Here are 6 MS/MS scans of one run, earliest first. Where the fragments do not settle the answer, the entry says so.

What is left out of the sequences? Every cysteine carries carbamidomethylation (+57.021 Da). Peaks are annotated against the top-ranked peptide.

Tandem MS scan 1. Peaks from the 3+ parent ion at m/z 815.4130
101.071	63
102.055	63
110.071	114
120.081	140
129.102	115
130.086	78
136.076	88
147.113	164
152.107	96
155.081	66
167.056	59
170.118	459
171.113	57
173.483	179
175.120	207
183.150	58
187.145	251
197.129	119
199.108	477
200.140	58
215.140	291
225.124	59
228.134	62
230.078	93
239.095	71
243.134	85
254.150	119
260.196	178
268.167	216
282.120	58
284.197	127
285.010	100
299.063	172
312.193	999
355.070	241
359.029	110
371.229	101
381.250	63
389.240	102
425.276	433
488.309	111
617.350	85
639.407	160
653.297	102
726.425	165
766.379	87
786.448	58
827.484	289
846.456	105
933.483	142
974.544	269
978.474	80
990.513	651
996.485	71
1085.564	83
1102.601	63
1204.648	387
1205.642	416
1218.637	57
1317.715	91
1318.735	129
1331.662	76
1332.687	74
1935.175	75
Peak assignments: 101.071 -> imm Q, 102.055 -> a1, 110.071 -> imm H, 120.081 -> imm F, 175.120 -> y1, 215.140 -> a2, 225.124 -> b2-H2O, 243.134 -> b2, 282.120 -> internal SGH, 653.297 -> b6, 726.425 -> y5, 766.379 -> b7, 827.484 -> y6, 974.544 -> y7, 996.485 -> b9-H2O, 1085.564 -> y8-NH3, 1102.601 -> y8, 1331.662 -> y10
Putative peptide: EIESGHIFTVNDQFTSK(+86.04)LHR
Assignment confidence: uncertain
Neutral mass: 2443.217 Da

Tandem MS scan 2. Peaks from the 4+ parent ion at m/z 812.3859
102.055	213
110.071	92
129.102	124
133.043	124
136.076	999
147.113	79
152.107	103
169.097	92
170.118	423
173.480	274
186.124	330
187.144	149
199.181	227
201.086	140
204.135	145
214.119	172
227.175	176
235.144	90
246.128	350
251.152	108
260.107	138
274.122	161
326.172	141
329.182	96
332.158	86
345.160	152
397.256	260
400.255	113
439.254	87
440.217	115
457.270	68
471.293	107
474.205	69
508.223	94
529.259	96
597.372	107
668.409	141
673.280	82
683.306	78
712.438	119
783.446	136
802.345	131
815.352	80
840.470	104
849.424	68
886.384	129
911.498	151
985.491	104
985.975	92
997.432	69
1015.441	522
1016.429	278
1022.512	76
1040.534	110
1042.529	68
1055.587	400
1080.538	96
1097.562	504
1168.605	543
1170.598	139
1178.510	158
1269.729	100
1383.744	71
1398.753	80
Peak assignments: 102.055 -> imm E, 110.071 -> imm H, 129.102 -> y1-H2O, 133.043 -> imm C(cam), 136.076 -> imm Y, 147.113 -> y1, 186.124 -> a2, 201.086 -> internal EA, 214.119 -> b2, 246.128 -> internal CI-CO, 251.152 -> internal IH, 260.107 -> internal VC, 274.122 -> internal CI, 329.182 -> internal NK(+86.04), 345.160 -> internal CIA, 397.256 -> y3, 440.217 -> b4-NH3, 474.205 -> internal CIAE, 508.223 -> b9++, 529.259 -> internal AENK(+86.04), 597.372 -> y5, 668.409 -> y6, 783.446 -> y7, 802.345 -> b14-H2O++, 815.352 -> b7, 886.384 -> b8, 911.498 -> y8, 985.491 -> y17++, 997.432 -> b9-H2O, 1015.441 -> b9, 1022.512 -> y9-H2O, 1040.534 -> y9, 1080.538 -> y10-NH3, 1097.562 -> y10, 1168.605 -> y11, 1178.510 -> b10
Putative peptide: NVDKNDEAEYVCIAENK(+86.04)AGEQDASIHLK
Assignment confidence: probable
Explained intensity: 64%
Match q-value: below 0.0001
Protein's organism: Mus musculus
Neutral mass: 3245.514 Da
Residues the ladder does not order: N1-V2, D3-E7, C12-K17, S24-I25, H26-L27

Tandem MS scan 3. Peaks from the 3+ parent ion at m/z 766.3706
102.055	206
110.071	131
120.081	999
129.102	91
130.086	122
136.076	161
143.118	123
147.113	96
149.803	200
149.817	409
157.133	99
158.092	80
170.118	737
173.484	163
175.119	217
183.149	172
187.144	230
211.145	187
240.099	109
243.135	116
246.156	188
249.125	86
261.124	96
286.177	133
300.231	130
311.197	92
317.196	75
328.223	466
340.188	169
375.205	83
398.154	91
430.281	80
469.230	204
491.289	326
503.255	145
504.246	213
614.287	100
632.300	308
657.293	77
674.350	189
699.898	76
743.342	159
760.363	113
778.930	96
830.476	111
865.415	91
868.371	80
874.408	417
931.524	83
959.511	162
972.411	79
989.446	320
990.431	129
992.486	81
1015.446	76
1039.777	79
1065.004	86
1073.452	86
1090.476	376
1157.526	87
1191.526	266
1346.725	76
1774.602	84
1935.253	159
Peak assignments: 102.055 -> imm E, 120.081 -> imm F, 136.076 -> imm Y, 158.092 -> y1-NH3, 175.119 -> y1, 183.149 -> internal PL-CO, 211.145 -> internal PL, 243.135 -> internal LE, 246.156 -> y2, 249.125 -> internal FT, 261.124 -> internal YP, 300.231 -> a2, 311.197 -> b2-NH3, 328.223 -> b2, 340.188 -> internal PLE, 375.205 -> y3, 469.230 -> internal PLEE, 491.289 -> b3, 503.255 -> internal YPLE, 504.246 -> y4, 614.287 -> y5-H2O, 632.300 -> y5, 743.342 -> y6-NH3, 760.363 -> y6, 830.476 -> b6, 874.408 -> y7, 959.511 -> b7, 972.411 -> y8-NH3, 989.446 -> y8, 1073.452 -> y9-NH3, 1090.476 -> y9, 1191.526 -> y10
Putative peptide: LK(+86.04)YPLEEFTTDNQQEEAR
Assignment confidence: probable
Explained intensity: 61%
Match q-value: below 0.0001
Protein's organism: Mus musculus
Neutral mass: 2296.090 Da
Residues the ladder does not order: L1-K2, P4-E6

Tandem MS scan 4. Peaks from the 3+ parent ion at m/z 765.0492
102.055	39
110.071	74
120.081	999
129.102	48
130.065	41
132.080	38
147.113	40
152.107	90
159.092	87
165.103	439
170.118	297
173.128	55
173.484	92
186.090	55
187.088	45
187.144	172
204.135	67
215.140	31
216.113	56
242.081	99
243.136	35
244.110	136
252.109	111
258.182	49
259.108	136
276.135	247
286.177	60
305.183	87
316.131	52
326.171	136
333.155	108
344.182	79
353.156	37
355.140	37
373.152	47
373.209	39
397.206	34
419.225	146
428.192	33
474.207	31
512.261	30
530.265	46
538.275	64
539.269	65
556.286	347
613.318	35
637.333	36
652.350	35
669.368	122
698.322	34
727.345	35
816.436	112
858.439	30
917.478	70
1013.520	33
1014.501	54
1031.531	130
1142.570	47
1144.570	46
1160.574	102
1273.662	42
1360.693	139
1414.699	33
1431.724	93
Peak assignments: 102.055 -> imm E, 110.071 -> imm H, 120.081 -> imm F, 129.102 -> y1-H2O, 147.113 -> y1, 159.092 -> imm W, 204.135 -> y2, 215.140 -> internal LE-CO, 216.113 -> internal GW-CO, 243.136 -> internal LE, 244.110 -> internal GW, 252.109 -> internal HN, 258.182 -> internal K(+86.04)A-CO, 259.108 -> b2-NH3, 276.135 -> b2, 286.177 -> internal K(+86.04)A, 305.183 -> y3, 316.131 -> b3-NH3, 326.171 -> internal EK(+86.04)-H2O, 333.155 -> b3, 344.182 -> internal EK(+86.04), 353.156 -> internal HNT, 355.140 -> internal GWE-H2O, 373.152 -> internal GWE, 373.209 -> internal K(+86.04)AS, 419.225 -> y4, 512.261 -> internal FIHN, 530.265 -> internal WEK(+86.04), 538.275 -> y5-H2O, 556.286 -> y5, 637.333 -> y11++, 652.350 -> y6-NH3, 669.368 -> y6, 816.436 -> y7, 917.478 -> y8, 1013.520 -> y9-H2O, 1014.501 -> y9-NH3, 1031.531 -> y9, 1142.570 -> y10-H2O, 1160.574 -> y10, 1273.662 -> y11, 1360.693 -> y12, 1414.699 -> y13-NH3, 1431.724 -> y13
Putative peptide: FQGWEK(+86.04)ASLENTFIHNTGK
Assignment confidence: probable
Explained intensity: 72%
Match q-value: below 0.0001
Protein's organism: Mus musculus
Neutral mass: 2292.126 Da
Residues the ladder does not order: F1-Q2, W4-K6

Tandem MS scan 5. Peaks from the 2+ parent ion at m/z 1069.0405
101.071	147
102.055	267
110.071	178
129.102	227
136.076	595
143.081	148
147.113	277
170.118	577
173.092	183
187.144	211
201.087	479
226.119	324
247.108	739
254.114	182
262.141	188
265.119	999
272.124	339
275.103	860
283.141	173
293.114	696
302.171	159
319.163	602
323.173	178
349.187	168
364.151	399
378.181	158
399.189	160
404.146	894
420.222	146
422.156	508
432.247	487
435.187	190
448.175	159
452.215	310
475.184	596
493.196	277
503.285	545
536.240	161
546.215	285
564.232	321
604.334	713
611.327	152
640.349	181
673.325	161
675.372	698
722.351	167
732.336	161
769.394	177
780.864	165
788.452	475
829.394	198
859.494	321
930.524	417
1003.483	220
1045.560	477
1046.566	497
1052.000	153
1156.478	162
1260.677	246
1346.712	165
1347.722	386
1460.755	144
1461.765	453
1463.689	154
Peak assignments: 102.055 -> a1, 129.102 -> y1-H2O, 136.076 -> imm Y, 143.081 -> internal AA, 147.113 -> y1, 173.092 -> internal AT, 201.087 -> internal EA, 254.114 -> internal EAA-H2O, 262.141 -> y2, 265.119 -> a2, 272.124 -> internal EAA, 275.103 -> b2-H2O, 293.114 -> b2, 302.171 -> internal SK(+86.04), 319.163 -> y3, 364.151 -> internal YEA, 404.146 -> b3-H2O, 422.156 -> b3, 432.247 -> y4, 435.187 -> internal YEAA, 475.184 -> b4-H2O, 493.196 -> b4, 503.285 -> y5, 536.240 -> a5, 546.215 -> b5-H2O, 564.232 -> b5, 604.334 -> y6, 675.372 -> y7, 788.452 -> y8, 859.494 -> y9, 930.524 -> y10, 1045.560 -> y11, 1046.566 -> y11 isotope, 1346.712 -> y13, 1460.755 -> y14
Putative peptide: EYEAALNSK(+86.04)DAALATALGDK
Assignment confidence: probable
Explained intensity: 69%
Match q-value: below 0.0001
Protein's organism: Mus musculus
Neutral mass: 2136.066 Da
Residues the ladder does not order: E1-Y2, S8-K9

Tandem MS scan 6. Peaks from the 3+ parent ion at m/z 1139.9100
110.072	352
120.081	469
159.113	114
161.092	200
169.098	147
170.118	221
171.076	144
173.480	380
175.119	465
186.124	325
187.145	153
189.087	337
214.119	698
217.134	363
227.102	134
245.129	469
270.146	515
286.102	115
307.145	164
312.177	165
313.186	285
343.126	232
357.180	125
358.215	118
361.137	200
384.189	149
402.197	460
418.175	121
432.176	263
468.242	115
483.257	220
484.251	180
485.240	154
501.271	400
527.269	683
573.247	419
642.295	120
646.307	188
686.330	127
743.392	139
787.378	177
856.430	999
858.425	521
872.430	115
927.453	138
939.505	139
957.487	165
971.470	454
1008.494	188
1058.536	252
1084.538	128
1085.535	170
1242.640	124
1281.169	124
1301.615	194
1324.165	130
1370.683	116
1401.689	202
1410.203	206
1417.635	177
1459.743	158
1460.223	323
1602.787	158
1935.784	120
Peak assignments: no ion series assigned
Putative peptide: none found
Neutral mass: 3416.708 Da

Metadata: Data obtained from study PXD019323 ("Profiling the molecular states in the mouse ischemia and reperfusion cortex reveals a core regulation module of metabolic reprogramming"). The specimen is from Mus musculus. Proteolysis: trypsin. Run on Q Exactive Plus, fragmented with HCD.